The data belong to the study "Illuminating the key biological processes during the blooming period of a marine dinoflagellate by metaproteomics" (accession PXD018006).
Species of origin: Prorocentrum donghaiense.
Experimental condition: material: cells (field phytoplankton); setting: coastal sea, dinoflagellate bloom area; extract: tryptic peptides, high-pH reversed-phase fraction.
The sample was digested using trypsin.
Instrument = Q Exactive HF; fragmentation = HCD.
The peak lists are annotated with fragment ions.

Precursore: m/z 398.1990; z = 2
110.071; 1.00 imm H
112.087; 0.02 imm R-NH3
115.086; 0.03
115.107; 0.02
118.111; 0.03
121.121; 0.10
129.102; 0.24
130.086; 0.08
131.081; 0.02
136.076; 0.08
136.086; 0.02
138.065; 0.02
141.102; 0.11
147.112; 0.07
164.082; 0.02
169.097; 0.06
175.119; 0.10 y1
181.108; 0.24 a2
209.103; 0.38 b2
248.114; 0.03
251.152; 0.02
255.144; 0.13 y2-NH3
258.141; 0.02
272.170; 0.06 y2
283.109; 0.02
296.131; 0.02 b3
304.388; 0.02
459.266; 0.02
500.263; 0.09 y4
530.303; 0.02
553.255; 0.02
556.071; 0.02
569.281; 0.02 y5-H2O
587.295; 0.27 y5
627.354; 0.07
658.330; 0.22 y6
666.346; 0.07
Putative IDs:
* HASPMPR (0.95)
PTMs: none | Molecular formula: C33H54N12O9S | Error: -2.9 ppm | Matched intensity: 68% | Protein match: NAD-dependent epimerase/dehydratase domain-containing protein (PCOR1329_LOCUS20846, A0ABN9RHW3) | Location: 197-203